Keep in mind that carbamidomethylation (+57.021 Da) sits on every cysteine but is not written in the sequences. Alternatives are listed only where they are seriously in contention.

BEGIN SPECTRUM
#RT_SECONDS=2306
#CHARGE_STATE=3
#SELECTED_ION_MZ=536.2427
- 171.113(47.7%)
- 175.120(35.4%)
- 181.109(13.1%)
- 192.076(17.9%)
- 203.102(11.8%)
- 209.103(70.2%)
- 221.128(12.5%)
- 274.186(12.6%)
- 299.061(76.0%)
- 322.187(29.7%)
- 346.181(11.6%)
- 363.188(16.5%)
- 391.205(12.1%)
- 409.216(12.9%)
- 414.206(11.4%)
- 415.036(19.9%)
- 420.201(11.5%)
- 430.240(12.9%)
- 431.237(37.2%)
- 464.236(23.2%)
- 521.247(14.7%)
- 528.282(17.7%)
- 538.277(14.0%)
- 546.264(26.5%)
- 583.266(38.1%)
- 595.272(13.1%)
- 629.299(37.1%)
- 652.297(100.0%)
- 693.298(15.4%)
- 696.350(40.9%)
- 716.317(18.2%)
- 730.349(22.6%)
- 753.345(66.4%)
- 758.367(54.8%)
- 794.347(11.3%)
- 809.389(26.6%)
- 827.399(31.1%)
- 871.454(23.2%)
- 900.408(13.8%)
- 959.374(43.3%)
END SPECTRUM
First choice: AHISFCPTM[Oxidation]DQQR
Posterior probability: 99%
Formula: C66H103N21O22S2; Calculated monoisotopic mass: 1605.7028 Da; Mass error: +2.2 ppm; Bond coverage: 9 of 12; Protein match: Inter-alpha-trypsin inhibitor heavy chain H3 (LOC106565822, A0A1S3LD30); Location: 231-243; Precursor neutral mass: 1605.706 Da; Stretches of unproven order: A1-H2, F5-C6
Annotation: 175.120 y1, 181.109 a2, 209.103 b2, 322.187 b3, 391.205 b4-H2O, 409.216 b4, 414.206 y3-NH3, 431.237 y3, 538.277 b5-H2O, 546.264 y4, 629.299 y5-CH4SO, 693.298 y5, 716.317 b6, 730.349 y6-CH4SO, 794.347 y6, 827.399 y7-CH4SO
Probably co-isolated: GDFTGMTSEK (2+), giving 363.188 y3, 464.236 y4, 595.272 y5, 652.297 y6, 753.345 y7, 900.408 y8

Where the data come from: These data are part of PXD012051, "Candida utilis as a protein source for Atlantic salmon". Biological source: Salmo salar. Conditions of this sample: material: blood plasma. Peptides were generated by digestion with trypsin. What were the spectra measured on? Q Exactive.